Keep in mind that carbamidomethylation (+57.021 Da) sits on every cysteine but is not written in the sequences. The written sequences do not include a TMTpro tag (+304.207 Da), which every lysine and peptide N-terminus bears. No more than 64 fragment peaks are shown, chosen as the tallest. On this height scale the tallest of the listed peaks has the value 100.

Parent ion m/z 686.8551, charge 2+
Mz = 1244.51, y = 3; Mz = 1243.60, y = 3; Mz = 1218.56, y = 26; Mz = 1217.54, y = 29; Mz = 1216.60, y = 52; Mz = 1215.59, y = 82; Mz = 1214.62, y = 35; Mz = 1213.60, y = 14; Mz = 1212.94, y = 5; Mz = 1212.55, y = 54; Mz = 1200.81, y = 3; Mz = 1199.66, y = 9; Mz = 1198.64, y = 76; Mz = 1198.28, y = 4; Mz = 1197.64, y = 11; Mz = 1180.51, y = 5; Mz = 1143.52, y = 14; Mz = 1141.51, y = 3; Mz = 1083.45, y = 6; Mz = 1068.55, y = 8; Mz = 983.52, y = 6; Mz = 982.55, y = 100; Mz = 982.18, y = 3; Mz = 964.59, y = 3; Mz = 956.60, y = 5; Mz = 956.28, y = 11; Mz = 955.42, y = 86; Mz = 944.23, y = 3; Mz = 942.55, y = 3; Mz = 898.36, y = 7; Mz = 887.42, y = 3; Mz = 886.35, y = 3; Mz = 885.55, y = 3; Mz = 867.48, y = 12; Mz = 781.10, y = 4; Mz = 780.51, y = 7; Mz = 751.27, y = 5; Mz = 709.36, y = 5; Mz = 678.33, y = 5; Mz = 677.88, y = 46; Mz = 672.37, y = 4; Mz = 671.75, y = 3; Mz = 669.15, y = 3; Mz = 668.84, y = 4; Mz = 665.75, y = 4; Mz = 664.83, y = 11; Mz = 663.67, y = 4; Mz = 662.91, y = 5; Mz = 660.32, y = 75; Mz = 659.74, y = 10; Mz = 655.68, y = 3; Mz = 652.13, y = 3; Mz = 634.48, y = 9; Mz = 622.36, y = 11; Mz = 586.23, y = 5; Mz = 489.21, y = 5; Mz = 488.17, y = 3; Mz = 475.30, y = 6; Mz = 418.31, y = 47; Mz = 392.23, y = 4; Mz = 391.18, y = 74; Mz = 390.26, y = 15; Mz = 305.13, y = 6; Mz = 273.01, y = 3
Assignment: IGFSASDTDR (confident)
Monoisotopic mass: 1371.6955 Da
Matched intensity: 51%
Cleavages seen: 9 of 9
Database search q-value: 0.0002
Source protein: Siderophore synthetase component, ligase (KY5_5929, A0A291QHF0)
Location: 188-197
Neutral mass: 1371.696 Da
Fragment ions:
Mz = 1244.51, y = 3, label = unknown; Mz = 1243.60, y = 3, label = unknown; Mz = 1218.56, y = 26, label = unknown; Mz = 1217.54, y = 29, label = unknown; Mz = 1216.60, y = 52, label = unknown; Mz = 1215.59, y = 82, label = unknown; Mz = 1214.62, y = 35, label = unknown; Mz = 1213.60, y = 14, label = unknown; Mz = 1212.94, y = 5, label = unknown; Mz = 1212.55, y = 54, label = unknown; Mz = 1200.81, y = 3, label = unknown; Mz = 1199.66, y = 9, label = b9 iso1; Mz = 1198.64, y = 76, label = b9; Mz = 1198.28, y = 4, label = unknown; Mz = 1197.64, y = 11, label = unknown; Mz = 1180.51, y = 5, label = b9-H2O; Mz = 1143.52, y = 14, label = unknown; Mz = 1141.51, y = 3, label = unknown; Mz = 1083.45, y = 6, label = b8; Mz = 1068.55, y = 8, label = unknown; Mz = 983.52, y = 6, label = b7 iso1; Mz = 982.55, y = 100, label = b7; Mz = 982.18, y = 3, label = unknown; Mz = 964.59, y = 3, label = b7-H2O; Mz = 956.60, y = 5, label = unknown; Mz = 956.28, y = 11, label = y9 iso1; Mz = 955.42, y = 86, label = y9; Mz = 944.23, y = 3, label = unknown; Mz = 942.55, y = 3, label = unknown; Mz = 898.36, y = 7, label = y8; Mz = 887.42, y = 3, label = unknown; Mz = 886.35, y = 3, label = unknown; Mz = 885.55, y = 3, label = unknown; Mz = 867.48, y = 12, label = b6; Mz = 781.10, y = 4, label = unknown; Mz = 780.51, y = 7, label = b5; Mz = 751.27, y = 5, label = y7; Mz = 709.36, y = 5, label = b4; Mz = 678.33, y = 5, label = unknown; Mz = 677.88, y = 46, label = prec-H2O 2+; Mz = 672.37, y = 4, label = unknown; Mz = 671.75, y = 3, label = unknown; Mz = 669.15, y = 3, label = unknown; Mz = 668.84, y = 4, label = unknown; Mz = 665.75, y = 4, label = unknown; Mz = 664.83, y = 11, label = unknown; Mz = 663.67, y = 4, label = unknown; Mz = 662.91, y = 5, label = unknown; Mz = 660.32, y = 75, label = unknown; Mz = 659.74, y = 10, label = unknown; Mz = 655.68, y = 3, label = unknown; Mz = 652.13, y = 3, label = unknown; Mz = 634.48, y = 9, label = unknown; Mz = 622.36, y = 11, label = b3; Mz = 586.23, y = 5, label = unknown; Mz = 489.21, y = 5, label = y4-NH3; Mz = 488.17, y = 3, label = y4-H2O; Mz = 475.30, y = 6, label = b2; Mz = 418.31, y = 47, label = b1; Mz = 392.23, y = 4, label = y3 iso1; Mz = 391.18, y = 74, label = y3; Mz = 390.26, y = 15, label = a1; Mz = 305.13, y = 6, label = unknown; Mz = 273.01, y = 3, label = unknown

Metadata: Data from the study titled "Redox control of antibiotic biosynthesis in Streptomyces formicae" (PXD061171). The sample comes from Streptomyces formicae. Digestion of the proteins employed trypsin. Run on Orbitrap Eclipse, fragmented with CID. Fragment m/z values are accurate only to about 0.5.